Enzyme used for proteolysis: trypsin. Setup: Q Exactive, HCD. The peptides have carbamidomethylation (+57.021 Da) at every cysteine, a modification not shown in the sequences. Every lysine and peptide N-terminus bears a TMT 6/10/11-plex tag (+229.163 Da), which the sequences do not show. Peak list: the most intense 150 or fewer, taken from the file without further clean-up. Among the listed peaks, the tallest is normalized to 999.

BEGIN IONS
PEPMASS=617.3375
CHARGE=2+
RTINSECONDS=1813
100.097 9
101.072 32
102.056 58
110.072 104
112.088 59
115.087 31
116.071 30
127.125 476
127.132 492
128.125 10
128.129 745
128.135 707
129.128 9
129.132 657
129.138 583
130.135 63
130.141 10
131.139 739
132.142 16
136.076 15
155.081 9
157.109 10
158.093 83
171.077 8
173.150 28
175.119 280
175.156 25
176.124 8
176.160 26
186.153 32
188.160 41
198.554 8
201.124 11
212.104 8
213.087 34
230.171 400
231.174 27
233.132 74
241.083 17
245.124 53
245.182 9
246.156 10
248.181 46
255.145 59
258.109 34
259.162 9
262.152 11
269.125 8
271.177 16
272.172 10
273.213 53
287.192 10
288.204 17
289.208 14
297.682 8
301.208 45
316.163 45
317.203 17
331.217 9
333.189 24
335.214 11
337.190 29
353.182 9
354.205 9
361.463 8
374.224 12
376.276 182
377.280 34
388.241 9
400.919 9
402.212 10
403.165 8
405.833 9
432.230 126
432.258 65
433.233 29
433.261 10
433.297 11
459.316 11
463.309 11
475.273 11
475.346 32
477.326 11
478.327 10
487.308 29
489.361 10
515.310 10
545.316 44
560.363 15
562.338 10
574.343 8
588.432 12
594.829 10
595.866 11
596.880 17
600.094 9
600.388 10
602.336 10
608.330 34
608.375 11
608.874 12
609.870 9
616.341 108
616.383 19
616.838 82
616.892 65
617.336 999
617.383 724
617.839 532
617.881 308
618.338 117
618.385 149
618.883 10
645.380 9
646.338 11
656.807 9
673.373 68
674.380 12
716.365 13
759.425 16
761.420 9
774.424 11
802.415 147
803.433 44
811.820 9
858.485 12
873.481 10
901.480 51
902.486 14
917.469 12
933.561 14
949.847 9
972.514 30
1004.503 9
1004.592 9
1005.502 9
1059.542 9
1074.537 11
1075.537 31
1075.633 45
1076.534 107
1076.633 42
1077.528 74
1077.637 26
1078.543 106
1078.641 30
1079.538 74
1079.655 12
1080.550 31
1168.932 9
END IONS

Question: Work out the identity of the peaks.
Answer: imm(Q) (101.07), imm(E) (102.06), imm(R-NH3) (112.09), tag reporter (127.13), tag reporter (127.13), tag reporter (128.13), tag reporter (128.13), tag reporter (128.14), tag reporter (129.13), tag reporter (129.13), tag reporter (129.14), tag reporter (130.14), tag reporter (130.14), tag reporter (131.14), tag reporter 13C (132.14), y(1)-H2O (157.11), y(1)-NH3 (158.09), y(1) (175.12), y(1) 13C (176.12), tag ion (230.17), tag ion 13C (231.17), y(2)-NH3 (245.12), y(2) (262.15), y(3)-NH3 (316.16), b(1) (317.20), y(3) (333.19), b(2) (432.23), y(4) (432.26), b(2) 13C (433.23), y(4) 13C (433.26), b(3) (545.32), prec-H2O 2+ (608.33), prec 2+ (617.34), prec 2+ 13C (617.84), prec 2+ 13C2 (618.34), a(4) (645.38), b(4) (673.37), b(4) 13C (674.38), a(5) (774.42), b(5) (802.42), b(6) (901.48), b(6) 13C (902.49), y(8) (917.47), b(7) (972.51)

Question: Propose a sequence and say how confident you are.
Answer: SDIQEVASR, 99%